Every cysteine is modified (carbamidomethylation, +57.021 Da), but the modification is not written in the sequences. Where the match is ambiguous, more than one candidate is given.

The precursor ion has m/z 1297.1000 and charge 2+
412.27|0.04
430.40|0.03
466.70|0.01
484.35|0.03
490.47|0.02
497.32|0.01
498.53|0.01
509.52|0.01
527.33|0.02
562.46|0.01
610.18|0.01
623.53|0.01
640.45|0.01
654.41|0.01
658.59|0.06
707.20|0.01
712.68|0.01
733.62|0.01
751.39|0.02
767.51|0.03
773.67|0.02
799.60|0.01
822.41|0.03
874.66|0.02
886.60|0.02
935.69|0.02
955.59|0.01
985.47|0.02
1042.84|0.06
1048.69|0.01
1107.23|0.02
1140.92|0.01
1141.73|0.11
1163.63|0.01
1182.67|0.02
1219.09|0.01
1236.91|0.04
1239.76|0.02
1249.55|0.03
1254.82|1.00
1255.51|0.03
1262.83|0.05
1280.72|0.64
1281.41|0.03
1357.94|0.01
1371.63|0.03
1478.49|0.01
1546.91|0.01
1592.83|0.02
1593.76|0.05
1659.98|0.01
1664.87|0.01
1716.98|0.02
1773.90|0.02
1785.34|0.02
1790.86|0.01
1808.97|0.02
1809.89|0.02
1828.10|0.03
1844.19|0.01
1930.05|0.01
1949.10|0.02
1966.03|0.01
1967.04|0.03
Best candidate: (+43.01)-GAEITISASGADENDALNALEETMK
Conf.: doubtful
Other possibilities: -
Matched peaks: 935.69 is y8

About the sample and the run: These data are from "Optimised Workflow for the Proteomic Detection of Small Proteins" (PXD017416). The sample originates from Bacillus subtilis subsp. subtilis str. 168. Digestion: trypsin. The data were collected using CID fragmentation. Fragment m/z values are accurate only to about 0.5.